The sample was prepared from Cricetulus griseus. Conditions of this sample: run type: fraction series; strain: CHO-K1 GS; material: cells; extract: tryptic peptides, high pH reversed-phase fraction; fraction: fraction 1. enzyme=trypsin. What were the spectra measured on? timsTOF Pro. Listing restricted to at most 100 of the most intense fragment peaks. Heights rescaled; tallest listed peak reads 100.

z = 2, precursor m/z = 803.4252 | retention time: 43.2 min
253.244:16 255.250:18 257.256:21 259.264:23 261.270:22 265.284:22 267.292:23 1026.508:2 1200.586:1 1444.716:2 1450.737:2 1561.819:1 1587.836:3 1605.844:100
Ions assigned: 1026.508 b7 | 1200.586 y8 | 1605.844 precursor
Top hit: [TMTpro]-TSSSETEEK[TMTpro] (strong)
PTMs: a TMTpro tag on the N-terminus and a TMTpro tag on K9; Chemical formula: C54[13C]14H114N12[15N]4O27; Calculated mass: 1604.8390 Da; Precursor mass error: -2.0 ppm; From protein: SH3 domain-containing kinase-binding protein 1 (Cd2ap, A0A8C2QK57); Protein positions: 231-239; Residues the ladder does not order: S2-E7, E8-K9